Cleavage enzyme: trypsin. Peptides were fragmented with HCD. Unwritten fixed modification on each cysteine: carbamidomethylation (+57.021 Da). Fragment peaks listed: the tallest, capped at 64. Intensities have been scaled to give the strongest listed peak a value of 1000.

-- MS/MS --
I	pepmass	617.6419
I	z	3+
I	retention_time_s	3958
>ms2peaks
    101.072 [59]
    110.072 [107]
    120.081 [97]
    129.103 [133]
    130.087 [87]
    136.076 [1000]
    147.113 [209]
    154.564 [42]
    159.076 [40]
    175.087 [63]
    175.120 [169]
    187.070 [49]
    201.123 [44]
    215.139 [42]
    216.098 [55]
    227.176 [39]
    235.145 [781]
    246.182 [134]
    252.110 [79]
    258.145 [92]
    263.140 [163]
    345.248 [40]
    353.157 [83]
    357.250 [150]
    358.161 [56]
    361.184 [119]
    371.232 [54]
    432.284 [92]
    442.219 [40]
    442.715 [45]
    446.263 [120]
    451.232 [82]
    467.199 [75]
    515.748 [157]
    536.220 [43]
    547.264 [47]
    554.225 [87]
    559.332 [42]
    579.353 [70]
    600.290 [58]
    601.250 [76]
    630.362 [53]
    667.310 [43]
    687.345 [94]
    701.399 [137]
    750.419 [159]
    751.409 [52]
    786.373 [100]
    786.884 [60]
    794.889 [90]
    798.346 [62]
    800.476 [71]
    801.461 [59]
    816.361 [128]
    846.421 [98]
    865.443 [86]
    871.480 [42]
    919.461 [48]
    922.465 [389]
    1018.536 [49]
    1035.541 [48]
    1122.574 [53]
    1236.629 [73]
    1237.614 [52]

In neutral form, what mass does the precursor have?
1849.904 Da, i.e. (m/z − 1.00728) × 3.

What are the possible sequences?
YVTNHNSLGDGNFSVVK
ID confidence: 0.99

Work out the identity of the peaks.
110.072 imm. H
120.081 imm. F
129.103 y1-H2O
130.087 y1-NH3
136.076 imm. Y
147.113 y1
201.123 int VT
216.098 int TN
235.145 a2
246.182 y2
252.110 int NH
258.145 int SLG
263.140 b2
345.248 y3
353.157 int TNH
432.284 y4
467.199 int TNHN
579.353 y5
687.345 y13²⁺
750.419 y7
786.373 y15-NH3²⁺
794.889 y15²⁺
798.346 b7-H2O
816.361 b7
865.443 y8
922.465 y9
1018.536 y10-NH3
1035.541 y10
1122.574 y11
1236.629 y12